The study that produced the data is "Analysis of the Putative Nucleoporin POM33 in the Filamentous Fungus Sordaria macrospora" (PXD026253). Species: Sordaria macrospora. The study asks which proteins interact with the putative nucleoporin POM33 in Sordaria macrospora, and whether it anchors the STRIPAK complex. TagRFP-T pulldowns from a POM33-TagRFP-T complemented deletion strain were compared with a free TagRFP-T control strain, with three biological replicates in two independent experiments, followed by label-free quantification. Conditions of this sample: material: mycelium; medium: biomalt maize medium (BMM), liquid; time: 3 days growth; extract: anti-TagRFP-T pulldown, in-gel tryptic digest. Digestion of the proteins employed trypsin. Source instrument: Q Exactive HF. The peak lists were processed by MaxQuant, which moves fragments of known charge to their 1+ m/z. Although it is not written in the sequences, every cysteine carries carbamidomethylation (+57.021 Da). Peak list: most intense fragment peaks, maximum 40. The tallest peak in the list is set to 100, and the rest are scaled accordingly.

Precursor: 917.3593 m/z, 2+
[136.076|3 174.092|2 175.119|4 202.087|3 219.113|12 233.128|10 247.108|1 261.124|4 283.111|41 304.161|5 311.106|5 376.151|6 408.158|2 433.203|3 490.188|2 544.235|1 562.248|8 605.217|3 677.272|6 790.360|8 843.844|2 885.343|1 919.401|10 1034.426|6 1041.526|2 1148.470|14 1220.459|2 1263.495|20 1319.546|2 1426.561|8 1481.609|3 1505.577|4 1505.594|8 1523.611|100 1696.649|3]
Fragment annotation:
136.076 → immonium Y
175.119 → y1
233.128 → YP-28 internal
247.108 → b2-64
261.124 → YP internal
283.111 → a2
304.161 → y2
311.106 → b2
376.151 → PYD internal
408.158 → b3
433.203 → y3
544.235 → y4-18
562.248 → y4
605.217 → PYDND internal
677.272 → y5
790.360 → y6
843.844 → y13(2+)
919.401 → y7
1034.426 → y8
1148.470 → y9
1263.495 → y10
1426.561 → y11
1505.594 → y12-18
1523.611 → y12
Matches:
1. M[Oxidation]YPYDNDELDEEER 99%
Modifications: oxidation on M1 | Intensity explained: 89% | Bond coverage: 13 of 13 | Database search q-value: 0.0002 | Protein: Septin-type G domain-containing protein (SMACR_07250, A0A8S8ZL70) | Residues: 208-221 | Organism: Sordaria macrospora | Measured neutral mass: 1832.704 Da | Residues whose order the peaks leave open: none